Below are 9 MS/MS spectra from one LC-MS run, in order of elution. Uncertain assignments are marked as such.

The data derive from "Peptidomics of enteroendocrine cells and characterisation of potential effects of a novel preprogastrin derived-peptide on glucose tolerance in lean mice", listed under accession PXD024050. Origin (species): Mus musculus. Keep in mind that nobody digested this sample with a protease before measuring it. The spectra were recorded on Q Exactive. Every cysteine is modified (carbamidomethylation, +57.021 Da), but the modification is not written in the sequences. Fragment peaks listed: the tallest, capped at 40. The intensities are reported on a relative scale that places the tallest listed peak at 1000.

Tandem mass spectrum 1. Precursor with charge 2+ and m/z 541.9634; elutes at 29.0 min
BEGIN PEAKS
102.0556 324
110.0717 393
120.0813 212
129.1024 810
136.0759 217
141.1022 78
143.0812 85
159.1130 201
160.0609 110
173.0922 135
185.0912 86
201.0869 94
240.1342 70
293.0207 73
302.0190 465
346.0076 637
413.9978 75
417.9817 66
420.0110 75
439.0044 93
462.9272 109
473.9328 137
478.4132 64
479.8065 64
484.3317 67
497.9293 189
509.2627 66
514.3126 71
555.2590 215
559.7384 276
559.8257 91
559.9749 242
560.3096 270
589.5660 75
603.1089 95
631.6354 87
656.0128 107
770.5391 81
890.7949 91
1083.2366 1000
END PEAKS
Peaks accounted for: nothing assigned
Rank 1: unassigned
Observed mass: 1081.912 Da

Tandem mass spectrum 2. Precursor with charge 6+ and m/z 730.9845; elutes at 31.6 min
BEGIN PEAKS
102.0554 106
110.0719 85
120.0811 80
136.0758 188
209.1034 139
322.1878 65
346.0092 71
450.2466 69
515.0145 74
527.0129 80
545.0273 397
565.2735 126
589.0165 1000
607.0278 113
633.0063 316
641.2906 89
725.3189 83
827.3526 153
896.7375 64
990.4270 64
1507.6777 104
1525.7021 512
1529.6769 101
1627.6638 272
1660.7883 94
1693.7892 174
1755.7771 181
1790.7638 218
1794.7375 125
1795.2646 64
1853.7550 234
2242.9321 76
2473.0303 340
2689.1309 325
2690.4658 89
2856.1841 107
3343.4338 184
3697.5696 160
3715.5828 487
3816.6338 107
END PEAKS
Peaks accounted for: nothing assigned
Rank 1: no peptide assigned
Observed mass: 4379.863 Da

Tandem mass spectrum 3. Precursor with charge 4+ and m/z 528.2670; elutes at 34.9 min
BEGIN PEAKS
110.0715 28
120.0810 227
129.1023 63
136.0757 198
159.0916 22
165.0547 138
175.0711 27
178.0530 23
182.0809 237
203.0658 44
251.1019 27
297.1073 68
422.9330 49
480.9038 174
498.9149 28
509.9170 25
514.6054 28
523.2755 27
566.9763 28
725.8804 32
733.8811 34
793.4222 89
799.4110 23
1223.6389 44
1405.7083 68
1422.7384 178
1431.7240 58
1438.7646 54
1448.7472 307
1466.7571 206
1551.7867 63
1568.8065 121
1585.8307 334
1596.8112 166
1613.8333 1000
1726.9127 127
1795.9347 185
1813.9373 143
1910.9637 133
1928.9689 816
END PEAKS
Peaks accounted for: 182.0809 is y1 +Y | 297.1073 is y2 +D | 1466.7571 is b14 | 733.8811 is b14^2 | 1613.8333 is b15 +F | 1726.9127 is b16 +I | 1813.9373 is b17 +S | 1928.9689 is b18 +D | 1448.7472 is b14-18 | 1596.8112 is b15-17 | 1795.9347 is b17-18 | 1910.9637 is b18-18 | 1438.7646 is a14 | 1585.8307 is a15 | 175.0711 is int(SD-28) | 203.0658 is int(SD) | 120.0810 is imm(F) | 136.0757 is imm(Y)
Rank 1: AGPRPRGPRYAEGTFISDY
Probability correct: 90%
Other candidates: none
Chemical formula: C94H140N28O28; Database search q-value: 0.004; Observed mass: 2109.039 Da; Order not shown by the fragments: A1-T14

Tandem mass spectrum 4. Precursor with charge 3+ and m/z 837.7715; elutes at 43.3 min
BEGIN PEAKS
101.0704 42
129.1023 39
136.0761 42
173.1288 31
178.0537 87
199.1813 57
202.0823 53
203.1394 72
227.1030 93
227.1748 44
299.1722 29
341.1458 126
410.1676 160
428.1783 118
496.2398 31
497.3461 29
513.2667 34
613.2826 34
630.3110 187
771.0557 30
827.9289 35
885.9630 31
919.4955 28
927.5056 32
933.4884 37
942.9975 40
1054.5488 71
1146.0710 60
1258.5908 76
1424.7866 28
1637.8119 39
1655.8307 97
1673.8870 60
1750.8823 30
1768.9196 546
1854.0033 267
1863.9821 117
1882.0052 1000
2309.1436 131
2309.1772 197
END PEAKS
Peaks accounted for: 203.1394 is y2 +LA | 630.3110 is y6 | 227.1748 is b2 +LL | 1424.7866 is b13 | 1768.9196 is b16 +TEN | 1882.0052 is b17 +I | 1054.5488 is b19^2 +PE | 2309.1772 is b21 +NS | 613.2826 is y6-17 | 1863.9821 is b17-18 | 199.1813 is a2 | 1854.0033 is a17 | 202.0823 is int(NS) | 227.1030 is int(PE) | 299.1722 is int(LQG) | 341.1458 is int(PEN) | 428.1783 is int(PENS) | 101.0704 is imm(Q)
Rank 1: LLQGLVGKRSEQDTENIPENSLA
Probability correct: 90%
Other candidates: none
Chemical formula: C106H179N31O39; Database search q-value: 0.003; Observed mass: 2510.293 Da; Order not shown by the fragments: Q3-D13, T14-N16, P18-E19, N20-S21, L22-A23

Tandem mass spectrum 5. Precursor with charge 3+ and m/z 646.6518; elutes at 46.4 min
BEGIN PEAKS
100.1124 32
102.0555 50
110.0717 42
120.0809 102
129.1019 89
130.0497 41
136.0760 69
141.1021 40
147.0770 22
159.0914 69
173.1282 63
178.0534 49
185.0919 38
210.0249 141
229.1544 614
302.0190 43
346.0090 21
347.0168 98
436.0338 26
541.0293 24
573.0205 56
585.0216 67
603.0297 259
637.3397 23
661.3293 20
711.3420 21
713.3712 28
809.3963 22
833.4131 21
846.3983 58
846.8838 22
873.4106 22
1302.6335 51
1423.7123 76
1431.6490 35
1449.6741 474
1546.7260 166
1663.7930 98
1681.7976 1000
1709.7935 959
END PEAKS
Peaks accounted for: 229.1544 is y2 +PI | 661.3293 is b5 | 873.4106 is b7 +PD | 1449.6741 is b11 | 1546.7260 is b12 +P | 1709.7935 is b13 +Y | 846.3983 is b13-18^2 | 846.8838 is b13-17^2 | 102.0555 is a1 | 1681.7976 is a13 | 120.0809 is imm(F) | 136.0760 is imm(Y)
Rank 1: EEVRFPDRQYEPYPI
Probability correct: 90%
Other candidates: none
Chemical formula: C89H128N22O27; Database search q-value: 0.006; Observed mass: 1936.934 Da; Order not shown by the fragments: E1-F5, P6-D7, R8-E11, P14-I15

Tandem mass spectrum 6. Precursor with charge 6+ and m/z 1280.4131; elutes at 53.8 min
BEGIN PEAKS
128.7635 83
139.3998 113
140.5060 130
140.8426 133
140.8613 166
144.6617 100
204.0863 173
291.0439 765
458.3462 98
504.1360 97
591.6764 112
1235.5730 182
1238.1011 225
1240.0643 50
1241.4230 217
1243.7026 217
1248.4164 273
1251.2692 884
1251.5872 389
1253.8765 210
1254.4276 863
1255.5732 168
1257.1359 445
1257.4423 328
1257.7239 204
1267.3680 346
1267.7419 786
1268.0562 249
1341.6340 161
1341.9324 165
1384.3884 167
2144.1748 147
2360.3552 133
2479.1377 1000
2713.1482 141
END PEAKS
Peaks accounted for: nothing assigned
Rank 1: no reliable match
Observed mass: 7676.435 Da

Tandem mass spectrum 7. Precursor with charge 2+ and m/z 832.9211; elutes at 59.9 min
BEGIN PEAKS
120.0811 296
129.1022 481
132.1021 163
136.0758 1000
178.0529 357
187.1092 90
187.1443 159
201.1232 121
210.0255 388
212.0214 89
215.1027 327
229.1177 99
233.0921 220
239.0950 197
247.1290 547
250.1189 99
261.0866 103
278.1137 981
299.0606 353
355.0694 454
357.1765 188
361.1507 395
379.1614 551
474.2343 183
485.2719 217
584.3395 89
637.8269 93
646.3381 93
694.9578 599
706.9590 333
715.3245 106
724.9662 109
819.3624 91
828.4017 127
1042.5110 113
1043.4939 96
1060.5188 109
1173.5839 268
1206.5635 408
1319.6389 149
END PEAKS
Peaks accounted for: 132.1021 is y1 +L | 247.1290 is y2 +D | 278.1137 is b2 +YN | 379.1614 is b3 +T | 1206.5635 is b10 | 1319.6389 is b11 +I | 229.1177 is y2-18 | 261.0866 is b2-17 | 361.1507 is b3-18 | 474.2343 is b4-18 | 250.1189 is a2 | 187.1092 is int(VD-28) | 215.1027 is int(VD) | 357.1765 is int(DQI) | 485.2719 is int(LKDQ) | 136.0758 is imm(Y)
Rank 1: YNTIDDLKDQIVDL
Probability correct: 99%
Other candidates: none
Chemical formula: C73H117N17O27; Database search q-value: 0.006; Observed mass: 1663.828 Da; Order not shown by the fragments: Y1-N2, I4-Q10

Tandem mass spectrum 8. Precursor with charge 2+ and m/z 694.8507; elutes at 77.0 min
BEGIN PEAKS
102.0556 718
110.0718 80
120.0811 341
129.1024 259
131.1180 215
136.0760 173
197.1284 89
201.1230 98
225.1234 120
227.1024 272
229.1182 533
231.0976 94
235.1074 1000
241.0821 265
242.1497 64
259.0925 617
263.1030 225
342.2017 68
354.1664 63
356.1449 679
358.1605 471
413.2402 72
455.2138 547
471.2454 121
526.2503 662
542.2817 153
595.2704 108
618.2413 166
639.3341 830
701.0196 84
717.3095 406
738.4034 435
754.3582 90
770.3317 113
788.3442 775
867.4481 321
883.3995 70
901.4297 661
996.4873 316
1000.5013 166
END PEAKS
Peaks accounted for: 259.0925 is b2 +EE | 356.1449 is b3 +P | 526.2503 is b5 +LG | 639.3341 is b6 +L | 867.4481 is b8 +EV | 241.0821 is b2-18 | 102.0556 is a1 | 231.0976 is a2 | 342.2017 is int(LEV) | 413.2402 is int(LGLE) | 120.0811 is imm(F)
Rank 1: EEPLGLEVDQFL
Probability correct: 75%
Other candidates: none
Observed mass: 1387.687 Da

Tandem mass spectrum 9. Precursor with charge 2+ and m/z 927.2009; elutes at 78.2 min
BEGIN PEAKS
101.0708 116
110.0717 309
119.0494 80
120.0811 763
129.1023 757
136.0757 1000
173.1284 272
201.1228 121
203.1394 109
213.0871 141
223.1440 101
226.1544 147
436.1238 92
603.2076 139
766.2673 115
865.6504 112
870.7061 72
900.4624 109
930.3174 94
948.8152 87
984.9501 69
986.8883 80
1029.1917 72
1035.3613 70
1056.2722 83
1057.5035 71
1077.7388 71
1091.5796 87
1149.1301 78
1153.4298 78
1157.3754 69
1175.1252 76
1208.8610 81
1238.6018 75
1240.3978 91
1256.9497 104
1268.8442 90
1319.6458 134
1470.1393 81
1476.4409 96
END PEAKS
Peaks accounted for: nothing assigned
Rank 1: none found
Observed mass: 1852.387 Da